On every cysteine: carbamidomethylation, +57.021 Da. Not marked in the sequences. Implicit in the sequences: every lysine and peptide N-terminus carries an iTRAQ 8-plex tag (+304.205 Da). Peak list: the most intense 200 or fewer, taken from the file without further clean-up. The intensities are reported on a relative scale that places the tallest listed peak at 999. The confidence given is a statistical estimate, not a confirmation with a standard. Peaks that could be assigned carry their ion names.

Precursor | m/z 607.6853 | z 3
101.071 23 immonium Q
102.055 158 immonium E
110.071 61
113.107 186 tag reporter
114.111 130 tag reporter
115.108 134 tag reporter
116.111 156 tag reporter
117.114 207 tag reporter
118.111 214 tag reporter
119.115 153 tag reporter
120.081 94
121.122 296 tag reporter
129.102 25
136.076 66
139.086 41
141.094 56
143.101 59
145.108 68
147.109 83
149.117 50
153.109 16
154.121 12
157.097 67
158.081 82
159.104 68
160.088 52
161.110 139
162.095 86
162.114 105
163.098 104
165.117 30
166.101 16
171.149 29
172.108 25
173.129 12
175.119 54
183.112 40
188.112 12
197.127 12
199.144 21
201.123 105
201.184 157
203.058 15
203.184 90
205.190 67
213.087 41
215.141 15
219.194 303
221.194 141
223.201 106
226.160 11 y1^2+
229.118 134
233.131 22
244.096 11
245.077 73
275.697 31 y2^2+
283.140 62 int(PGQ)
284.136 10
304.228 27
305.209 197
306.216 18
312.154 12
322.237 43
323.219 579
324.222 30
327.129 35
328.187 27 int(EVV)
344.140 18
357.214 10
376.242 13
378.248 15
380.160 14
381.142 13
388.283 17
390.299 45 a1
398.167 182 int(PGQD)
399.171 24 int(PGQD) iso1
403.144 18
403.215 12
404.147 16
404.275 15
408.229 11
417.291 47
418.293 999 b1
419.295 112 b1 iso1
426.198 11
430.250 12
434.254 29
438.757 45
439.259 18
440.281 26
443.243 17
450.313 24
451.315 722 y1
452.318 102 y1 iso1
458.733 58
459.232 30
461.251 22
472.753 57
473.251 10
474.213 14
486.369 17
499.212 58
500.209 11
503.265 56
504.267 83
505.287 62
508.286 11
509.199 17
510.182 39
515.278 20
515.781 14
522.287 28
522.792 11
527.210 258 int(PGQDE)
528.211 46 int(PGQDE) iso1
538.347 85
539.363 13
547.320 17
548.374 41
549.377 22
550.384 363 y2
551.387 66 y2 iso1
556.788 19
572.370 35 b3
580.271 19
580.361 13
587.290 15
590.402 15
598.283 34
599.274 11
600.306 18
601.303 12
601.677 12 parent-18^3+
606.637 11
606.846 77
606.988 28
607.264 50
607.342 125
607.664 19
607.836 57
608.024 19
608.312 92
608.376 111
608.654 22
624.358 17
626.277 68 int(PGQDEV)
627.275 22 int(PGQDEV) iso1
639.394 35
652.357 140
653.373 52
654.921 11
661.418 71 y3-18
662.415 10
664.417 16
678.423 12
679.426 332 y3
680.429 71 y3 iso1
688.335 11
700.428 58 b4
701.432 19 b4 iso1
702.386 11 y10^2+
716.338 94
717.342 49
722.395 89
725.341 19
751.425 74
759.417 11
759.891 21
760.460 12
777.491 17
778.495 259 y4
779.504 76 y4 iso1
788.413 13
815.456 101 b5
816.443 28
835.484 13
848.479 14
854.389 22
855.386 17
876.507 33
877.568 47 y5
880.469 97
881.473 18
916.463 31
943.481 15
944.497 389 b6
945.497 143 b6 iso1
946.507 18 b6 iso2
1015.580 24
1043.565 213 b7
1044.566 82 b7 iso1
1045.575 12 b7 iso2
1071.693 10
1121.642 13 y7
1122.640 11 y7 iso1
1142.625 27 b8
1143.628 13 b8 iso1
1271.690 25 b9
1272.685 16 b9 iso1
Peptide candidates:
1. LPGQDEVVEVK (prob. 0.99)
Mods: only the fixed ones
Formula: C67[13C]14H137N19[15N]2O25
Calculated mass: 1820.0505 Da
Precursor mass error: -9.0 ppm
Explained intensity: 50%
Protein's organism: Phaeodactylum tricornutum
Observed mass: 1820.034 Da

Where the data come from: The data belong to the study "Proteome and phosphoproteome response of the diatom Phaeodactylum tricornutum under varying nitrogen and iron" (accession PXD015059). Sampled organism(s): Phaeodactylum tricornutum. The sample: material: cells. Proteins were subjected to digestion with trypsin. Instrument of acquisition: LTQ Orbitrap Velos.